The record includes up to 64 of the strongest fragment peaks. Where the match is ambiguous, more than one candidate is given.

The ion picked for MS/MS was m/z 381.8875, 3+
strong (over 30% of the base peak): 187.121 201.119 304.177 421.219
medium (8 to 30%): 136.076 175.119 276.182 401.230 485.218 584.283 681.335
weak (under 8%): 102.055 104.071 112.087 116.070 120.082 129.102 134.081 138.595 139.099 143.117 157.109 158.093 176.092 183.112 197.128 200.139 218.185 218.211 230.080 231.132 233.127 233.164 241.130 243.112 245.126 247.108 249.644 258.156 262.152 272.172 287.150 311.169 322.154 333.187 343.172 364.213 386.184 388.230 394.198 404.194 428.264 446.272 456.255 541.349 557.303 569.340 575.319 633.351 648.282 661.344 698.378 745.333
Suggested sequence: RE(cam)LLELASR [30%] or (cam)-RELLELASR [10%]
These differ only in where the modification sits.
Observed mass: 1142.641 Da
Fragment ions for the leading candidate:
mz,ion
175.119,y1
262.152,y2
333.187,y3
446.272,y4
575.319,y5
343.172,b2
456.255,b3
569.340,b4
698.378,b5
157.109,y1-H2O
158.093,y1-NH3
245.126,y2-NH3
557.303,y5-H2O
428.264,a3
541.349,a4
102.055,immonium E
112.087,immonium R-NH3

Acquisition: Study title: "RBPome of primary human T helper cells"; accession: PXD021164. organism=Homo sapiens. Experimental condition: material: CD4+ T helper cells (TH0 culture); treatment: UV crosslinking; extract: oligo-dT RNA interactome capture eluate, RNase treated. Digest: trypsin. Spectra were recorded on Q Exactive HF using HCD fragmentation.